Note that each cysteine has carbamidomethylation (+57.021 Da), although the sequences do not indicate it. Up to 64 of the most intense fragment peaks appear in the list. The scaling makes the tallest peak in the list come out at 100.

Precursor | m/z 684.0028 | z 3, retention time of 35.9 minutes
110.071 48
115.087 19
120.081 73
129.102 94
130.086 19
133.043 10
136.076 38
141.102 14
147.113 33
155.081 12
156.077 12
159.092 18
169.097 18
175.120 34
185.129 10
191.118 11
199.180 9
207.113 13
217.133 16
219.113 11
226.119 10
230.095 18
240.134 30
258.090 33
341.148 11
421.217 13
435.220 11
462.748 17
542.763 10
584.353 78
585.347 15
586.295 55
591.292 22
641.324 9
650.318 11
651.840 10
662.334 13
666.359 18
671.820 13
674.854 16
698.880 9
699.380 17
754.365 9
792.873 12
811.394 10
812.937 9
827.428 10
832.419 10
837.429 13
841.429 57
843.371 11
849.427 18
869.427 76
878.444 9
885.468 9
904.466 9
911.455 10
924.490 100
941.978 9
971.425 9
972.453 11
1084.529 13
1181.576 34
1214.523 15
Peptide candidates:
1) RSPSTGPWPCPQDPLGAAR, strong, 90%
Formula: C88H136N28O27S
Intensity explained: 40%
Bonds covered: 7 of 18
Observed mass: 2048.987 Da
Order not shown by the fragments: R1-G6, P7-W8, P11-Q12, P14-A18
Interpreted peaks:
- 175.120: y1
- 584.353: y6
- 699.380: y7
- 924.490: y9
- 462.748: y9(2+)
- 1084.529: y10
- 542.763: y10(2+)
- 1181.576: y11
- 591.292: y11(2+)
- 586.295: b6
- 869.427: b8
- 435.220: b8(2+)
- 841.429: a8
- 341.148: int PQD
- 133.043: C(cam) immonium
- 159.092: W immonium

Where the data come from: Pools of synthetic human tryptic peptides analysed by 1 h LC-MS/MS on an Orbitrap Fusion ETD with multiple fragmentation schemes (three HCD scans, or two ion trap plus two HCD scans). Fragmentation = HCD. No biological sample was used; the peptides were synthesised.